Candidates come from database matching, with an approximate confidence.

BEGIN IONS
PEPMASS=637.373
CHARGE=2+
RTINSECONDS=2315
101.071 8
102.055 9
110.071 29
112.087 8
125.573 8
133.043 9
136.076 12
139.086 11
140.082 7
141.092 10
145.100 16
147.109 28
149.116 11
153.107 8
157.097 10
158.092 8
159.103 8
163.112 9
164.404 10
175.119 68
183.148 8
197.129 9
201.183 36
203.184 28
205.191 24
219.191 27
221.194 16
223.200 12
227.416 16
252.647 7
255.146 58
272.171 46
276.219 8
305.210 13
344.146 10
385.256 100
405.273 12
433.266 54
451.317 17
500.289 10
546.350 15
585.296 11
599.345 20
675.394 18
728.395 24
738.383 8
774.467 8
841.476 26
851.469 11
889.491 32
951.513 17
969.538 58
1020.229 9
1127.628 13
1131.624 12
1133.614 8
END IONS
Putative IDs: {"[iTRAQ8plex]-QIEVDIPR": "very high"}
Modifications: an iTRAQ 8-plex tag on the N-terminus | Bond coverage: 7 of 7
Fragment matches:
mz,ion
101.07,imm Q
102.06,imm E
112.09,imm R-NH3
158.09,y1-NH3
175.12,y1
255.15,y2-NH3
272.17,y2
305.21,cleaved tag
344.15,internal-EVD
385.26,y3
405.27,a1
433.27,b1
500.29,y4
546.35,b2
599.35,y5
675.39,b3
728.40,y6
774.47,b4
841.48,y7
889.49,b5

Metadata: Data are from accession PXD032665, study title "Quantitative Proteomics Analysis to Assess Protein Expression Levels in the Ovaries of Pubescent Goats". Species: Capra hircus. Recorded for this sample: strain: Anhui white goat; material: ovary; itraq mix: prepubertal and pubertal ovaries. Proteolysis was carried out with trypsin. Acquisition instrument: Q Exactive HF.